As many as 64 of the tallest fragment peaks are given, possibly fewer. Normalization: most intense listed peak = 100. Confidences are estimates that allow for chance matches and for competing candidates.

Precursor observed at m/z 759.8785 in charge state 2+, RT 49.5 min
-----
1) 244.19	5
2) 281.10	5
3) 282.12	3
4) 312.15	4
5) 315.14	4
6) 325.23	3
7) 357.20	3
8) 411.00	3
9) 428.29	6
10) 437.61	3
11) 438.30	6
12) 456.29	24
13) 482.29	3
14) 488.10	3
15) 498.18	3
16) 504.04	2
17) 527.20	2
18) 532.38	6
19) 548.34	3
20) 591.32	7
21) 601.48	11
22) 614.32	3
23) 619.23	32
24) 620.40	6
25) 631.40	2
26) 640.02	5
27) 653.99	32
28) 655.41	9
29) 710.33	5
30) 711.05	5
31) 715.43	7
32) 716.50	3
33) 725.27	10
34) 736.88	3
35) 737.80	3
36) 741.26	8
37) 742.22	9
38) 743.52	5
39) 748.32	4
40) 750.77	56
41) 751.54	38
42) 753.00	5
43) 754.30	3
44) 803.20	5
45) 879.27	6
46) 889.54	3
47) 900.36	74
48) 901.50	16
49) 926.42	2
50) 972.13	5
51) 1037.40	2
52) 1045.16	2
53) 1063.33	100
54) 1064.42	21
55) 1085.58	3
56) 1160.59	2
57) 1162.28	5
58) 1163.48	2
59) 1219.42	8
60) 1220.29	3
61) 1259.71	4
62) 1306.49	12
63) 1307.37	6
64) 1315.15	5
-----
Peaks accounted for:
  803.20 y7
  900.36 y8
  1063.33 y9
  1219.42 y11
  1306.49 y12
  653.99 y12²⁺
  710.33 y13²⁺
  357.20 b4
  456.29 b5
  619.23 b6
  879.27 b8
  1037.40 b10
  438.30 b5-H2O
  591.32 a6
  750.77 prec-H2O²⁺
  620.40 b6 M+1
  901.50 y8 M+1
  1064.42 y9 M+1
  1220.29 y11 M+1
  1307.37 y12 M+1
Sequence: VLSGVYPYGTYDGK, almost certain
Modified residues: none
Monoisotopic mass: 1517.7402 Da
Mass error: +1.5 ppm
Cleavages seen: 9 of 13
From protein: Putative multiple sugar transport system ATP-binding protein (SAMN02745229_01099, A0A1M5WP58)
Species: Butyrivibrio fibrisolvens
Measured neutral mass: 1517.742 Da
Residues whose order the peaks leave open: G9-T10, Y11-K14

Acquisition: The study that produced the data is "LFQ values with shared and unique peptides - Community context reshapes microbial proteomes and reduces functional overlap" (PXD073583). Recorded for this sample: medium: YCFA medium. Enzymatic digestion was performed using trypsin. How were the ions fragmented? By CID. Expect fragment mass errors of up to 0.5 m/z.